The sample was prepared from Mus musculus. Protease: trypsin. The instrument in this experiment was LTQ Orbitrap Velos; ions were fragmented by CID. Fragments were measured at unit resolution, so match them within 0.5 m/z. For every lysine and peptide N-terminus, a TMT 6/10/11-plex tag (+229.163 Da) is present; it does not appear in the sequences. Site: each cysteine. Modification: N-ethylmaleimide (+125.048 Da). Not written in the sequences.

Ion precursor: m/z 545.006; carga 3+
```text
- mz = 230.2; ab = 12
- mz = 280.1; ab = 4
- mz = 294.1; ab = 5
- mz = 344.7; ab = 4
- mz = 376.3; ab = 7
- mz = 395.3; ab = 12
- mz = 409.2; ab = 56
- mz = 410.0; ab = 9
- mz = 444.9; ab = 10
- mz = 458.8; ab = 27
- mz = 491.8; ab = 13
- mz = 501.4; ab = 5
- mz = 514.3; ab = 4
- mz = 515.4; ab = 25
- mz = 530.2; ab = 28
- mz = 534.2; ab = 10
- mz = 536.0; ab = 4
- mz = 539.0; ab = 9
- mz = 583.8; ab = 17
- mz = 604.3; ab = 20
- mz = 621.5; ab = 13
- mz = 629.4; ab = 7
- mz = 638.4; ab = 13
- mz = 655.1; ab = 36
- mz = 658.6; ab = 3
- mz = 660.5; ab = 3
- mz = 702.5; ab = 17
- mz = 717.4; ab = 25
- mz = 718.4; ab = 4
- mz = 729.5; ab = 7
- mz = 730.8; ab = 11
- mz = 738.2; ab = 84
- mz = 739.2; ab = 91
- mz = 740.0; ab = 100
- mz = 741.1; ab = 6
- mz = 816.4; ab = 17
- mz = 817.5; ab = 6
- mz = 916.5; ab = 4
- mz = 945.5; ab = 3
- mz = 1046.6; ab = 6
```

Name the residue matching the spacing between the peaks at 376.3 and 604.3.
Gap 228.0: cysteine (C) with N-ethylmaleimide, residue mass 228.1.

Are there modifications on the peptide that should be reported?
No, none to report.

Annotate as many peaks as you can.
376.3,y_1
604.3,y_2
717.4,y_3
816.4,y_4
945.5,y_5
1046.6,y_6
344.7,b_2²⁺
916.5,b_4
458.8,b_4²⁺
629.4,b_6²⁺
660.5,a_2
409.2,y_4²⁺ or b_3²⁺
539.0,parent-H2O³⁺
718.4,y_3 iso1

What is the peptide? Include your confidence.
KTEVLCK
Match confidence: 99%

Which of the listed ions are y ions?
y1, y2, y3, y4, y5 and y6.